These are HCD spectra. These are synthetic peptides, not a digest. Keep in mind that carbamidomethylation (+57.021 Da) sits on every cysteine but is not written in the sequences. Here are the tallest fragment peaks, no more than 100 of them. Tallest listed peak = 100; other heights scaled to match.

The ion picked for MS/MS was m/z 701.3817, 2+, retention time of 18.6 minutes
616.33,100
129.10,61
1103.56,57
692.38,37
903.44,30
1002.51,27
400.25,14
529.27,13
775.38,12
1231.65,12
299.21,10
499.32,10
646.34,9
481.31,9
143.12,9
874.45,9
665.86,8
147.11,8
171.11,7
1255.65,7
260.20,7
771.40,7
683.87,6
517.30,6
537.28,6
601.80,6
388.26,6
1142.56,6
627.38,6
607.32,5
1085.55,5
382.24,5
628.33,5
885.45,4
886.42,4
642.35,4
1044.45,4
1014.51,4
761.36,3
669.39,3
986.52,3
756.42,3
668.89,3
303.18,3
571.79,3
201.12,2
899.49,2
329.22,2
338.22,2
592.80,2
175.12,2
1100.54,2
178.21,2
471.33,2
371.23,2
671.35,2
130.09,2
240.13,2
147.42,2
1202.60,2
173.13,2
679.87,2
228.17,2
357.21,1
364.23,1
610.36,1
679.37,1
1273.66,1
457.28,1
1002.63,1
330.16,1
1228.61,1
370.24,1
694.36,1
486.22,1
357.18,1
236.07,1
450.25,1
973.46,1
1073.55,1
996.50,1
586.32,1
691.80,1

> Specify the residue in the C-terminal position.
Lysine, written K.

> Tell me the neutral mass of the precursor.
The expression (m/z − 1.00728) × 2 evaluates to 1400.749 Da.

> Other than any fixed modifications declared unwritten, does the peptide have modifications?
None.

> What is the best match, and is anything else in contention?
AVKTVQEEEQLK
Estimated confidence: secure
Other candidates: -

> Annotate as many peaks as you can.
129.10: y1-H2O
130.09: y1-NH3
143.12: a2
147.11: y1
171.11: b2
228.17: internal VK
260.20: y2
299.21: b3
329.22: internal VKT
357.18: internal VQE
370.24: y3-H2O
371.23: y3-NH3
382.24: b4-H2O
388.26: y3
400.25: b4
457.28: internal KTVQ
471.33: a5
481.31: b5-H2O
486.22: internal VQEE
499.32: b5
517.30: y4
571.79: b10^2
607.32: y10-H2O^2
610.36: b6-NH3
616.33: y10^2
627.38: b6
628.33: b11^2
646.34: y5
665.86: y11^2
692.38: prec-H2O^2
756.42: b7
775.38: y6
886.42: y7-NH3
903.44: y7
996.50: b9-H2O
1002.51: y8
1014.51: b9
1085.55: y9-H2O
1103.56: y9
1142.56: b10
1231.65: y10
1255.65: b11
Probable co-eluting peptide: SLESSKEIPEQR (2+, m/z 701.86): y1 175.12, b2 201.12, y2 303.18, b3 330.16, y4 529.27, y5 642.35, b7 761.36, y6 771.40, b8 874.45, y7 899.49, y8 986.52, b10 1100.54, y10 1202.60, b11 1228.61